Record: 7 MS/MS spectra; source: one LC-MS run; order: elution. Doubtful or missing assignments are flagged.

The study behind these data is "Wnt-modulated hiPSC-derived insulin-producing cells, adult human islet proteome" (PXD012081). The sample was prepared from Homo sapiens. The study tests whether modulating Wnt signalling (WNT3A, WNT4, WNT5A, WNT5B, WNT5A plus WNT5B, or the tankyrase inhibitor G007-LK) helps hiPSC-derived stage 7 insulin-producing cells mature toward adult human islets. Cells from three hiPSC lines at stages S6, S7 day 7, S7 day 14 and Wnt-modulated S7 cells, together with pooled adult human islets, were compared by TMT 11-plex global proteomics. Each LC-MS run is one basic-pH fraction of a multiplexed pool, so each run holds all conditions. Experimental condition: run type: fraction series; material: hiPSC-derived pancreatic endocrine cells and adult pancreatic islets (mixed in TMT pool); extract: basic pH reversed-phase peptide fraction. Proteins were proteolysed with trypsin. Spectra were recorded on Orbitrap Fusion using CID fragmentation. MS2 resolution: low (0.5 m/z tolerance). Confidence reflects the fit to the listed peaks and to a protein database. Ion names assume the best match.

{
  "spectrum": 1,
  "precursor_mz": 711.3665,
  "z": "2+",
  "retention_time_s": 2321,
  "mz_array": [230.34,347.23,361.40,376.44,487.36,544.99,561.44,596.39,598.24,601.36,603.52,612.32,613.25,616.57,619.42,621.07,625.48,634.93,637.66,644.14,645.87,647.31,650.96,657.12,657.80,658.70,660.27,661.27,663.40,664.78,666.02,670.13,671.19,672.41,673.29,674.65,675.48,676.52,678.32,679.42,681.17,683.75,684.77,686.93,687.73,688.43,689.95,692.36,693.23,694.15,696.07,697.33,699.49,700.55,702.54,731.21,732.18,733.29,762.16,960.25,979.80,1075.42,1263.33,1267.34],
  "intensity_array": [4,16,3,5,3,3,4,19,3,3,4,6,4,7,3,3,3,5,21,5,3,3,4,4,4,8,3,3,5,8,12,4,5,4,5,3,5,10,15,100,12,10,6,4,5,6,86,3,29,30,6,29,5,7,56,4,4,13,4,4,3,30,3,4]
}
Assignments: 347.23 -> y3 | 561.44 -> b3 | 733.29 -> b5 | 1075.42 -> b8 | 671.19 -> y6-H2O | 702.54 -> parent-H2O++
Candidate peptides:
- (tmt)-MVTGDNIN(deam)TAR - 30%

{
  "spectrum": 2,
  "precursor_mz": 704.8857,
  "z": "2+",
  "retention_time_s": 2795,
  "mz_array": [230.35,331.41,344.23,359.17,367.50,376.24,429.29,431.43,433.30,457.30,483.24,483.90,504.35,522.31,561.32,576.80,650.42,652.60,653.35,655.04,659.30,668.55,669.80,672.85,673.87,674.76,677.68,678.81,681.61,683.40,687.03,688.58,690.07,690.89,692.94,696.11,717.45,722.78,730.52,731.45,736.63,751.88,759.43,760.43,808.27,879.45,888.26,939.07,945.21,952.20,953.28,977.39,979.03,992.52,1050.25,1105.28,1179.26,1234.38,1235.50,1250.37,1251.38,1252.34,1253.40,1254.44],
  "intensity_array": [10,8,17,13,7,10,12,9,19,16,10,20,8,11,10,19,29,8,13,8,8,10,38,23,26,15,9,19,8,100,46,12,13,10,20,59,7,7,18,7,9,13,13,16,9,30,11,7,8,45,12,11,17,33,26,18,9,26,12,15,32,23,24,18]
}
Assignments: 759.43 -> y6 | 1050.25 -> y8 | 359.17 -> b1 | 522.31 -> b2 | 650.42 -> b3 | 879.45 -> b5 | 992.52 -> b6 | 1234.38 -> b8 | 696.11 -> parent-H2O++ | 1235.50 -> b8 M+1
Candidate peptides:
- (tmt)-EYQTQLIQ(deam)R - 99%
PTMs: a TMT 6/10/11-plex tag on the N-terminus and deamidation on Q8 | Protein match: Cytoplasmic dynein 1 heavy chain 1 (DYNC1H1, Q14204) | Protein positions: 603-611

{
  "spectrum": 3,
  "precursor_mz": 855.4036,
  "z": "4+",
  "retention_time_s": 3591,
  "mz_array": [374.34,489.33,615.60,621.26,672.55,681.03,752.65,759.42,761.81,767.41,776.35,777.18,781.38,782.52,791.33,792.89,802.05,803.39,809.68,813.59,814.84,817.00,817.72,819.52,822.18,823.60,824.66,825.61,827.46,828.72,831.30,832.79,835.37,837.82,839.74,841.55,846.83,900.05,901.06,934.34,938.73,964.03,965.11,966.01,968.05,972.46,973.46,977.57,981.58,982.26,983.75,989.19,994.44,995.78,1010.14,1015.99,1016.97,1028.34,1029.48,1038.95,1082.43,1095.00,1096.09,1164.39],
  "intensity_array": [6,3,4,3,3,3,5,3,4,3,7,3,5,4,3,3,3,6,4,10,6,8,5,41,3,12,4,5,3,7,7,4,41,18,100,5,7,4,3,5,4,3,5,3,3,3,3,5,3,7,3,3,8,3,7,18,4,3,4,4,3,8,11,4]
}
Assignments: 374.34 -> y3 | 489.33 -> y4 | 1095.00 -> b17++
Candidate peptides:
- (tmt)-LLVSMC(cam)QGNRDENQSINHQM(ox)AQEDAQR picked at isotope +1 - 85%
PTMs: a TMT 6/10/11-plex tag on the N-terminus, carbamidomethylation on C6 and oxidation on M20 | Protein match: Annexin A7 (ANXA7, P20073) | Protein positions: 322-348

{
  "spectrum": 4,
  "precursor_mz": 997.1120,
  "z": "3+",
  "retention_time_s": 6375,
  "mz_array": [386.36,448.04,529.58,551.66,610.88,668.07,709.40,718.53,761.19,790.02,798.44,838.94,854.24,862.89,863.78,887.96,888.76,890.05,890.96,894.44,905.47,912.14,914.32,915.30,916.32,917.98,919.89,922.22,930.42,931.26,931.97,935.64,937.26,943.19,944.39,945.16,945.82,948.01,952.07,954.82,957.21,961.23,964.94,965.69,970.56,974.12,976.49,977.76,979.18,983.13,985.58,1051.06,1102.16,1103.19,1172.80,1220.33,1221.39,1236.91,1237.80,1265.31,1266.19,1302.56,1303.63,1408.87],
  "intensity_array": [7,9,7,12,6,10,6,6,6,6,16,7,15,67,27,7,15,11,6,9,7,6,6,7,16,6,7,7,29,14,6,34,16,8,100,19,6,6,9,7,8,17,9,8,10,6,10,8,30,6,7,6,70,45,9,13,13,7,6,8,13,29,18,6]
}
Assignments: 890.05 -> y7 | 1102.16 -> y9 | 551.66 -> y9++ | 1265.31 -> y10 | 894.44 -> b6 | 448.04 -> b6++ | 1220.33 -> b8 | 610.88 -> b8++ | 668.07 -> b9++ | 798.44 -> b11++ | 862.89 -> b12++ | 944.39 -> b13++ | 1172.80 -> b17++ | 1236.91 -> b18++ | 1302.56 -> b19++ | 854.24 -> b12-NH3++ or b12-H2O++ | 935.64 -> b13-H2O++ or b13-NH3++ | 890.96 -> y7 M+1 | 1103.19 -> y9 M+1
Candidate peptides:
- (tmt)-IVHSLDYYNTC(cam)EYPN(deam)EDEMPNR - 90%
PTMs: a TMT 6/10/11-plex tag on the N-terminus, carbamidomethylation on C11 and deamidation on N15 | Protein match: Serrate RNA effector molecule homolog (SRRT, Q9BXP5) | Protein positions: 618-639

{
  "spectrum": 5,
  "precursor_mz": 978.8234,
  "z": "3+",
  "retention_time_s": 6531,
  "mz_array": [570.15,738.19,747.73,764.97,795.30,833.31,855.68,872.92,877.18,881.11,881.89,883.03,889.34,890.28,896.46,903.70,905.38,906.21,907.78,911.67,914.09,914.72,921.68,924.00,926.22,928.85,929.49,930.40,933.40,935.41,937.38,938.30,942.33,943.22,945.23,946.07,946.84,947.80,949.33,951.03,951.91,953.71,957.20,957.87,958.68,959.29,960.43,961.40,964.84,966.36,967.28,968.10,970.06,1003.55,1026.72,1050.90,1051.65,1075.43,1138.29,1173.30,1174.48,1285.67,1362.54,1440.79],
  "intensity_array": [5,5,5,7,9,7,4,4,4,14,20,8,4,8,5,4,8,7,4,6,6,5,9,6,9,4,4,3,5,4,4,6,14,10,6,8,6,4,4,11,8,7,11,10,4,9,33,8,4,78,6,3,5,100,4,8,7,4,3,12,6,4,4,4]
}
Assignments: 570.15 -> y6 | 738.19 -> y8 | 795.30 -> y9 | 747.73 -> y17++ | 881.89 -> y20++ | 966.36 -> y22++ | 833.31 -> b6 | 890.28 -> b7 | 1003.55 -> b8 | 1173.30 -> b10 | 1440.79 -> b13 | 935.41 -> y11-H2O | 957.87 -> y22-NH3++ or y22-H2O++ | 1174.48 -> b10 M+1
Candidate peptides:
- (tmt)-GFTGLQGLP(ox)GPP(ox)GPSGDQGASGPAGPSGPR - 35%

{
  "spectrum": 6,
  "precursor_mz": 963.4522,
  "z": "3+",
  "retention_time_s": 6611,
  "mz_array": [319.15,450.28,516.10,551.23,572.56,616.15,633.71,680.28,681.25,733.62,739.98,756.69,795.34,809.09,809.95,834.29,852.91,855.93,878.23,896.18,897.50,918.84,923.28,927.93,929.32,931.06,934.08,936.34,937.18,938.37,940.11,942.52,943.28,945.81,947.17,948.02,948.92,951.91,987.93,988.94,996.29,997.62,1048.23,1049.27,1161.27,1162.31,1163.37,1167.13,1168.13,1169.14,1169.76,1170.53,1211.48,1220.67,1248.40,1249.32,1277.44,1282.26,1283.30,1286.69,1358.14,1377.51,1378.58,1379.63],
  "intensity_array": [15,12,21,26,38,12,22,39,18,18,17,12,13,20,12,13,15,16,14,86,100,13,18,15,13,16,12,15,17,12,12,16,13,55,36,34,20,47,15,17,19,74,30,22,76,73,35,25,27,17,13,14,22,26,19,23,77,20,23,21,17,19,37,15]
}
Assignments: 319.15 -> y3 | 551.23 -> y5 | 680.28 -> y6 | 809.09 -> y7 | 896.18 -> y8 | 1167.13 -> y11 | 1282.26 -> y12 | 834.29 -> b6 | 1048.23 -> b8 | 1161.27 -> b9 | 1248.40 -> b10 | 1377.51 -> b11 | 739.98 -> b12++ | 1169.76 -> b20++ | 878.23 -> y8-H2O | 616.15 -> b4-NH3 | 929.32 -> b7-H2O | 987.93 -> b17-H2O++ | 947.17 -> b16++ or b7 | 681.25 -> y6 M+1 | 809.95 -> y7 M+1 | 1049.27 -> b8 M+1
Candidate peptides:
- (tmt)-FQGASNLTLSETQN(deam)GDVSEETMGSR - 85%
PTMs: a TMT 6/10/11-plex tag on the N-terminus and deamidation on N14 | Protein match: ATP-dependent RNA helicase DDX18 (DDX18, Q9NVP1) | Protein positions: 27-51

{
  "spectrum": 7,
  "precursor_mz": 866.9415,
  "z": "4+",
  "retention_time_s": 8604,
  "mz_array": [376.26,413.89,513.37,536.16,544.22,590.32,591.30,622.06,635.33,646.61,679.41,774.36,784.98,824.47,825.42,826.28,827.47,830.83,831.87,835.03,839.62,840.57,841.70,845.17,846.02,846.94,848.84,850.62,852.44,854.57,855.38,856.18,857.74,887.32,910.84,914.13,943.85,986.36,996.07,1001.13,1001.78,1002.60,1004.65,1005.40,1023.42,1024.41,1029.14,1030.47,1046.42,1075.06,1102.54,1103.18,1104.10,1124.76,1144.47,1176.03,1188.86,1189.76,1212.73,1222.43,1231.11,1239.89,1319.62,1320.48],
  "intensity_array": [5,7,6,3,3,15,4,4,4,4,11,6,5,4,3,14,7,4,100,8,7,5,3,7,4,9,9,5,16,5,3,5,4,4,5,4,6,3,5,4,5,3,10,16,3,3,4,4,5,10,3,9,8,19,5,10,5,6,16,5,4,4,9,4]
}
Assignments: 376.26 -> y1 | 513.37 -> y2 | 826.28 -> y5 | 986.36 -> y6 | 1046.42 -> y16++ | 774.36 -> b5 | 887.32 -> b6 | 1075.06 -> b18++ | 1319.62 -> b22++ | 1124.76 -> b19++ or y18++ | 827.47 -> y5 M+1
Candidate peptides:
- (tmt)-SDTLQITDLGVSGAREEFVETC(cam)PSEHK(tmt) picked at isotope +1 - 99%
PTMs: a TMT 6/10/11-plex tag on the N-terminus, carbamidomethylation on C22 and a TMT 6/10/11-plex tag on K27 | Protein match: Microtubule-associated protein 2 (MAP2, P11137) | Protein positions: 1252-1278